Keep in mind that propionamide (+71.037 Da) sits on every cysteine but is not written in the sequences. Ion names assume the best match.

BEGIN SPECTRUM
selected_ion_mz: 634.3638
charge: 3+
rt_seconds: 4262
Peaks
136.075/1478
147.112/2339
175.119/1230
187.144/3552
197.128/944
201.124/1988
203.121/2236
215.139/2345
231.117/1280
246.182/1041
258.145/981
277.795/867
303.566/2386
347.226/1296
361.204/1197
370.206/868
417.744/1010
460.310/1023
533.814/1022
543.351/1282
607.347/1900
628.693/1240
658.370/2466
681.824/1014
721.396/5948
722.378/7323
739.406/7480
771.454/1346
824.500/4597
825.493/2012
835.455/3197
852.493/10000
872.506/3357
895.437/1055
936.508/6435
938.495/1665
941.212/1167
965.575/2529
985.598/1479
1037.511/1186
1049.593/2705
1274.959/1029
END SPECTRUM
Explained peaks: 147.11: y1, 246.18: y2, 347.23: y3, 460.31: y4, 607.35: y5, 722.38: y6, 835.46: y7, 936.51: y8, 1049.59: y9, 739.41: b7, 370.21: b7^2, 852.49: b8, 965.58: b9, 533.81: b10^2, 721.40: b13^2, 543.35: y5-64, 771.45: y7-64, 872.51: y8-64, 361.20: b7-18^2, 417.74: b8-18^2, 824.50: a8, 628.69: p-17^3, 187.14: int. LT-28, 197.13: int. LT-18, 201.12: int. SI, 215.14: int. LT, 258.15: int. GSI
Ranked matches: {"VRIPEGSILTLDM[Oxidation]LTVK": "99%"}
Molecular formula: C84H149N21O26S
Monoisotopic mass: 1900.0703 Da
Explained intensity: 78%
Bond coverage: 10 of 16
Taxon: Bos taurus
Measured neutral mass: 1900.070 Da

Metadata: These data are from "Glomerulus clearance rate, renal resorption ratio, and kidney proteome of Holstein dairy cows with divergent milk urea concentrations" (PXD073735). Sample origin: Bos taurus. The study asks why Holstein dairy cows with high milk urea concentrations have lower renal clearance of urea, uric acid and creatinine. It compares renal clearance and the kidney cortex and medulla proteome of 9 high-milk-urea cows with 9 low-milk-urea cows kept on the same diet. Sample details: strain: German Holstein; material: kidney cortex and medulla; medium: total mixed ration, 15% crude protein. The enzyme used for digestion was trypsin. The mass spectrometer used for acquisition was Q Exactive HF.